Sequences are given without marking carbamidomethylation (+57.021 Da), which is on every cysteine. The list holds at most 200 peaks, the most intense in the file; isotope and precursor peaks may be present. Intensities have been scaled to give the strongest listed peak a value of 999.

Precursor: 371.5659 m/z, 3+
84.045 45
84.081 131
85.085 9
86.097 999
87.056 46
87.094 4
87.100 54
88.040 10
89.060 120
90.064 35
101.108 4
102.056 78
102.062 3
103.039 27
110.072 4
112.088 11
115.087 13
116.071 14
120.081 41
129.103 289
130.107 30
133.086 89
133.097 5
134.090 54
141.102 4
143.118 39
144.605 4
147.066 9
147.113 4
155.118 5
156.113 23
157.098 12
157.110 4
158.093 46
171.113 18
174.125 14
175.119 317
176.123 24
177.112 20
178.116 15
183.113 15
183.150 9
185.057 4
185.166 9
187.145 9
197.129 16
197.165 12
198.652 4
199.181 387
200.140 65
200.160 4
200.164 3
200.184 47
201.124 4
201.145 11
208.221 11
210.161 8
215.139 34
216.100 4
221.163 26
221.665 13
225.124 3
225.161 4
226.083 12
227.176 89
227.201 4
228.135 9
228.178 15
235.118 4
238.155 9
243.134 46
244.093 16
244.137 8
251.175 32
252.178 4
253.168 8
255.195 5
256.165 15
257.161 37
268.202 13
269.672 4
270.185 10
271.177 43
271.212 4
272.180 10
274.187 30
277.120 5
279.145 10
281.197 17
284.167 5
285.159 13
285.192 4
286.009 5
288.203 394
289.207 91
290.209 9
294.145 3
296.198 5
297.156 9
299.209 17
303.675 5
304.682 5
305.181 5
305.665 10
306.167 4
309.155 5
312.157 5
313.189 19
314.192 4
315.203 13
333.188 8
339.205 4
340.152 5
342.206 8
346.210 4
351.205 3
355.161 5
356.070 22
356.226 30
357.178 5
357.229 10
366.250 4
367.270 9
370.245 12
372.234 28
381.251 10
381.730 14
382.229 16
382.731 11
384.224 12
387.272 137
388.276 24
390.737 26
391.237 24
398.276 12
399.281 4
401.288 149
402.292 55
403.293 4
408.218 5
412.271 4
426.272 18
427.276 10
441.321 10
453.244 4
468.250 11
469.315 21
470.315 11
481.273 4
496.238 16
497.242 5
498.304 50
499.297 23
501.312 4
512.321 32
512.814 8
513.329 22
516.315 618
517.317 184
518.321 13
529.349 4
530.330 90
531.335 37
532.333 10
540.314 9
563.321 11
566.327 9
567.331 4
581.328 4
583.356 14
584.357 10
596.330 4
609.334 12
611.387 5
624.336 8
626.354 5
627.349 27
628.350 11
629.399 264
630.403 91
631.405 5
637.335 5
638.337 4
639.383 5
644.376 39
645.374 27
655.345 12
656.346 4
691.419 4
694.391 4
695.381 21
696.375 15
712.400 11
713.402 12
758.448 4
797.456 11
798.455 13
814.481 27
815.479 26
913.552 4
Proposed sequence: AKVGLNELLR (prob. 0.99)
Mods: none | Molecular formula: C49H89N15O14 | Mass error: +4.1 ppm | Matched intensity: 60% | Backbone bonds with an ion: 8 of 9 | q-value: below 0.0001 | Precursor neutral mass: 1111.676 Da
Ion assignments:
m/z 86.097: imm L/I
m/z 288.203: y2
m/z 199.181: LL-CO internal
m/z 175.119: y1
m/z 129.103: VG-CO internal
m/z 401.288: y3
m/z 84.081: imm K-NH3
m/z 289.207: y2 13C
m/z 530.330: y4
m/z 227.176: LL internal
m/z 102.056: imm E
m/z 200.140: b2
m/z 402.292: y3 13C
m/z 87.100: imm L/I 13C
m/z 87.056: imm N
m/z 158.093: y1-NH3
m/z 243.134: EL internal
m/z 84.045: imm E-H2O
m/z 271.177: y2-NH3
m/z 143.118: GL-CO internal
m/z 644.376: y5
m/z 531.335: y4 13C
m/z 215.139: EL-CO internal
m/z 512.321: y4-H2O
m/z 356.226: b4
m/z 130.107: VG-CO internal 13C
m/z 814.481: y7
m/z 627.349: y5-NH3
m/z 645.374: y5 13C
m/z 815.479: y7 13C
m/z 176.123: y1 13C
m/z 513.329: y4-H2O 13C
m/z 469.315: b5
m/z 171.113: GL internal
m/z 299.209: b3
m/z 281.197: b3-H2O
m/z 244.093: NE internal
m/z 228.178: LL internal 13C
m/z 183.113: b2-NH3
m/z 583.356: b6
m/z 285.159: GLN internal
m/z 398.276: KVGL internal
m/z 226.083: NE-H2O internal
m/z 157.098: VG internal
m/z 384.224: VGLN internal
m/z 112.088: imm R-NH3
m/z 712.400: b7
m/z 628.350: y5-NH3 13C
m/z 797.456: y7-NH3
m/z 470.315: b5 13C
m/z 272.180: y2-NH3 13C
m/z 357.229: b4 13C
m/z 584.357: b6 13C
m/z 532.333: y4 13C2
m/z 441.321: a5
m/z 228.135: LN internal
m/z 85.085: imm K-NH3 13C
m/z 566.327: b6-NH3
m/z 290.209: y2 13C2
m/z 512.814: y9-NH3++
m/z 244.137: EL internal 13C
m/z 357.178: LNE internal
m/z 339.205: b4-NH3
m/z 216.100: NE-CO internal
m/z 694.391: b7-H2O
m/z 399.281: KVGL internal 13C
m/z 101.108: imm K
m/z 913.552: y8
m/z 157.110: y1-H2O
m/z 285.192: KVG internal
m/z 141.102: b3-H2O++
m/z 403.293: y3 13C2
m/z 144.605: y2++
m/z 271.212: a3
m/z 567.331: b6-NH3 13C
m/z 225.124: EL-H2O internal

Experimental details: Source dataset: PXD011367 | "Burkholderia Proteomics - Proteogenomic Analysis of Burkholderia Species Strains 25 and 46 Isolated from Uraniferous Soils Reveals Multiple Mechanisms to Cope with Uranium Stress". Sample organism: Burkholderia sp. H5.7(2011). The sample: strain: SRS-46; genome: SAMN08567954; material: cells; treatment: untreated (no uranium); dose: 0 µM uranium; time: 1 day; medium: 4 M medium with 0.04% yeast extract. Protein digestion was performed with trypsin. Analysis was carried out on Q Exactive.